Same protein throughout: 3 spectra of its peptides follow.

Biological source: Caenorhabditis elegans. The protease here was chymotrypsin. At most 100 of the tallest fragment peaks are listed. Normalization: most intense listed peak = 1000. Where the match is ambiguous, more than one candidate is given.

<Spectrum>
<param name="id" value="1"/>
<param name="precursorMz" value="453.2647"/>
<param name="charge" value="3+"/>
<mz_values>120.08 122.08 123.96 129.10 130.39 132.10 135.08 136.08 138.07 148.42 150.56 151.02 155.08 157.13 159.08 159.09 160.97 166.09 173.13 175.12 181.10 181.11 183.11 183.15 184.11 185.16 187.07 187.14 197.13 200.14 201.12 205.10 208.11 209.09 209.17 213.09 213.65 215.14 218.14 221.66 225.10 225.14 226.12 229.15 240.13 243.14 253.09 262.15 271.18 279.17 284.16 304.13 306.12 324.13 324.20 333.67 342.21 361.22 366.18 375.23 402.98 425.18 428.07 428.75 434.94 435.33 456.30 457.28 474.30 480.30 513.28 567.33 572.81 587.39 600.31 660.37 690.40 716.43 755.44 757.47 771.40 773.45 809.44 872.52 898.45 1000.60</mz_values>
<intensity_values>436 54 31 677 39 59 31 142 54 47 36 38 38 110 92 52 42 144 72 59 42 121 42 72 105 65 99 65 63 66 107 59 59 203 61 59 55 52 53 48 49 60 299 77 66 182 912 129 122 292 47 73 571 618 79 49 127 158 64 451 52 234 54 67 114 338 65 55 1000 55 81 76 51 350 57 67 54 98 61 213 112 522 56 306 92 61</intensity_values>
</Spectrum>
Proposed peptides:
1. DKNKVGEIVSRL - 98%
Peak annotations: 132.10 is y1, 226.12 is b2-18, 271.18 is y2-17, 284.16 is b5-18^2, 342.21 is internal-NKV, 375.23 is y3, 456.30 is y4-18, 457.28 is y4-17, 474.30 is y4, 567.33 is b5-18, 587.39 is y5, 716.43 is y6, 755.44 is y7-18, 771.40 is b7, 773.45 is y7, 872.52 is y8

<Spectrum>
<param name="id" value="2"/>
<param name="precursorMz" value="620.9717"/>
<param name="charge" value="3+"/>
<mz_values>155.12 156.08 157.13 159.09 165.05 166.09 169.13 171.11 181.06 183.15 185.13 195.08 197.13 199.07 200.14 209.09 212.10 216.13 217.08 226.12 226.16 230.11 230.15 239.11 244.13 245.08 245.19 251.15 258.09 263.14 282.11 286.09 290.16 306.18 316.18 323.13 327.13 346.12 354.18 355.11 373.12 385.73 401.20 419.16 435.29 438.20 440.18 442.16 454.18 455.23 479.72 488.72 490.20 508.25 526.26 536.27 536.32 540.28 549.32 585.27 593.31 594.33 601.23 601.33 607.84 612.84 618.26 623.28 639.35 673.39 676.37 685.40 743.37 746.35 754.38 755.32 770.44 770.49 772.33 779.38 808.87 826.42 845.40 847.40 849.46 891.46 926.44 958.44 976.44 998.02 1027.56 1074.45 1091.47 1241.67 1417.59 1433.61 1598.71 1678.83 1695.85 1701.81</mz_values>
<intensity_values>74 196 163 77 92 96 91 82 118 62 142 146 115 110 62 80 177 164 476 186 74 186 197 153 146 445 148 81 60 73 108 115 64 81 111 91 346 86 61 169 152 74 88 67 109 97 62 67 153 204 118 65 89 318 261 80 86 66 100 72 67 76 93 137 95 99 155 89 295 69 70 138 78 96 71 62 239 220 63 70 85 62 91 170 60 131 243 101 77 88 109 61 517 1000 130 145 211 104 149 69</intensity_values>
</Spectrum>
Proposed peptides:
1. DETKQDKMDPNDKALL - 99%
Peak annotations: 217.08 is a2, 245.08 is b2, 245.19 is y2, 327.13 is internal-DPN, 346.12 is b3, 385.73 is y7^2, 442.16 is internal-DPND, 455.23 is internal-PNDK, 479.72 is b8-18^2, 488.72 is b8^2, 490.20 is internal-DKMD, 526.26 is internal-PNDKA, 639.35 is internal-PNDKAL, 673.39 is y6, 770.44 is y7, 808.87 is b14^2, 845.40 is b7, 958.44 is b8-18, 976.44 is b8, 1074.45 is b9-17, 1091.47 is b9, 1417.59 is b12, 1598.71 is b14-18

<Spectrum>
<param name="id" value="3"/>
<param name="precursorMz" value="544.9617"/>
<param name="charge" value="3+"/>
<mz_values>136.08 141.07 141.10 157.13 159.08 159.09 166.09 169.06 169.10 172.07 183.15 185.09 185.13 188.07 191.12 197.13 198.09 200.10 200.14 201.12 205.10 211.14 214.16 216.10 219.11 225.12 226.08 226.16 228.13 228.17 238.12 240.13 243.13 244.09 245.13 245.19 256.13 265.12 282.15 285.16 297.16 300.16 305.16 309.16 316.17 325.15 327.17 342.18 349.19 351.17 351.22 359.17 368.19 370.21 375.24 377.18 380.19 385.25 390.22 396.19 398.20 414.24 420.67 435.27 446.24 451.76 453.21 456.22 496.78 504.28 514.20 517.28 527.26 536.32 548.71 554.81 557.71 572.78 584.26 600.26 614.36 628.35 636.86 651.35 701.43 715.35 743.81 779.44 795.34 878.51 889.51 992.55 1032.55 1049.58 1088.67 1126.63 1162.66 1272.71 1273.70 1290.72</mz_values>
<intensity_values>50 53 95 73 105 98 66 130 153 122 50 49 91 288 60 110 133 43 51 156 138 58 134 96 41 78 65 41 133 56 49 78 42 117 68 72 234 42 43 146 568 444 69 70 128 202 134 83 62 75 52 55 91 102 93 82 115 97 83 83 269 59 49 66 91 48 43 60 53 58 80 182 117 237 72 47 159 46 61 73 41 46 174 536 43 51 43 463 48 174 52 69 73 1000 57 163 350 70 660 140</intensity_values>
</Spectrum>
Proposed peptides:
1. EGGVQIGNVKDTIRF - 99%
Peak annotations: 159.08 is a2, 166.09 is y1, 169.06 is b2-18, 172.07 is internal-GN, 200.14 is internal-VQ-28, 216.10 is a3, 226.08 is b3-18, 228.13 is internal-VQ, 228.17 is internal-VK, 244.09 is b3, 285.16 is internal-GVQ, 305.16 is y2-17, 325.15 is b4-18, 342.18 is internal-GGVQ, 390.22 is y6^2, 435.27 is y3, 453.21 is b5-18, 496.78 is y8^2, 536.32 is y4, 636.86 is y11-18^2, 651.35 is y5, 779.44 is y6, 878.51 is y7, 992.55 is y8, 1032.55 is y9-17, 1049.58 is y9, 1162.66 is y10, 1272.71 is y11-18, 1273.70 is y11-17, 1290.72 is y11

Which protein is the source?
ABC transmembrane type-1 domain-containing protein (haf-3, O17895).

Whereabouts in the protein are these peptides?
DETKQDKMDPNDKALL (116-131), DKNKVGEIVSRL (189-200), EGGVQIGNVKDTIRF (403-417).

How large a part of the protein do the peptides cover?
6% (43 of 666 residues).